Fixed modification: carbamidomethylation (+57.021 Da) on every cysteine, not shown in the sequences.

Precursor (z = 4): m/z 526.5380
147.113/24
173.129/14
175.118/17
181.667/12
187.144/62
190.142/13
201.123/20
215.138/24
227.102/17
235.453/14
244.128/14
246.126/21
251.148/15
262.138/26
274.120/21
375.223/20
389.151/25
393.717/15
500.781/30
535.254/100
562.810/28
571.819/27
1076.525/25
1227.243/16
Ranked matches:
  AATILHVAHLDIEAICLDK (high, 90%)
PTMs: only the fixed ones
Chemical formula: C93H155N25O28S
Backbone bonds with an ion: 7 of 18
Protein: Argininosuccinate synthase (TRIADDRAFT_21771, B3RNC9)
Location: 287-305
Precursor neutral mass: 2102.123 Da
Order not fixed by the main ion series: A1-T3, I4-L10, I12-I15
Fragment matches:
mz,ion
147.11,y1
187.14,int TI-CO
215.14,int TI
244.13,b3
246.13,int IC-CO
251.15,int LH
262.14,y2
274.12,int IC
375.22,y3
389.15,int CLD
535.25,y4
562.81,b11-H2O(2+)
571.82,b11(2+)
1076.53,y9

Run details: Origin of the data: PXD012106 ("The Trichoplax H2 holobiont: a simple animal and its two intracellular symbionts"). Taxon: Trichoplax sp. H2. Conditions of this sample: material: whole animals. Proteins were proteolysed with trypsin. Acquired on Q Exactive with HCD.